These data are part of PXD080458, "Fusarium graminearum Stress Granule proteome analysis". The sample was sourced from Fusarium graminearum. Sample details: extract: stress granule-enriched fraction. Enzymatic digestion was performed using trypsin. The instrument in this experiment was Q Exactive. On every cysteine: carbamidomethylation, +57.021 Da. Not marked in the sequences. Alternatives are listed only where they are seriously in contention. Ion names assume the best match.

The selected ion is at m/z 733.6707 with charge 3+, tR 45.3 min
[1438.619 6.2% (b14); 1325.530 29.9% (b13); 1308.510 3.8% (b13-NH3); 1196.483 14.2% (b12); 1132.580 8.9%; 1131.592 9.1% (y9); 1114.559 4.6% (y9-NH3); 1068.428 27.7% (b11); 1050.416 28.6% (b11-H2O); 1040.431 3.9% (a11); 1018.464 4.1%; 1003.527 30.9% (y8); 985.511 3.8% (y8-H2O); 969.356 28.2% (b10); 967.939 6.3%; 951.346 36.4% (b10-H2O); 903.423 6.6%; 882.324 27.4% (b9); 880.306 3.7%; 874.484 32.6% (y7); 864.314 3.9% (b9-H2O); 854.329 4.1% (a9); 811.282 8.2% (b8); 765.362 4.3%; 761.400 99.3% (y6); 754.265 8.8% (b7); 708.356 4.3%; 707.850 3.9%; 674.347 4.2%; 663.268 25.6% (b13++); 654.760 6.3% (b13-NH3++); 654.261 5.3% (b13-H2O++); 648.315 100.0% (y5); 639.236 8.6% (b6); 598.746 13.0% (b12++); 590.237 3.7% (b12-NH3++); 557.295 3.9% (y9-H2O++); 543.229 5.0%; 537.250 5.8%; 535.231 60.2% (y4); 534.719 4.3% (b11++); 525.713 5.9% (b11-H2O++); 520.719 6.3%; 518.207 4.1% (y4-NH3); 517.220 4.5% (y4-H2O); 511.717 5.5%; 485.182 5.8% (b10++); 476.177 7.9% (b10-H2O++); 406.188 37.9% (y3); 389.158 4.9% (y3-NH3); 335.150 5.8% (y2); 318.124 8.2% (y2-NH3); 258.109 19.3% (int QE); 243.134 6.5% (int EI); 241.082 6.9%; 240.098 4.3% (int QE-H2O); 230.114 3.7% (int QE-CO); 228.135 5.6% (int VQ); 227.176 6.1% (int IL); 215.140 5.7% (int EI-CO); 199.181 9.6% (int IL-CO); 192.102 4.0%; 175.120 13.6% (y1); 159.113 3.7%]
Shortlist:
- AGDEEHDGASVQEILIEACR: high, 95%
PTMs: only the fixed ones; Chemical formula: C89H143N27O36S; Precursor mass error: -0.3 ppm; Share of listed intensity explained: 91%; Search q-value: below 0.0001; From protein: Uncharacterized protein (FUG_LOCUS578, A0A2H3FQ33); Residues: 2-21; Taxon: Gibberella zeae; Order not shown by the fragments: A1-H6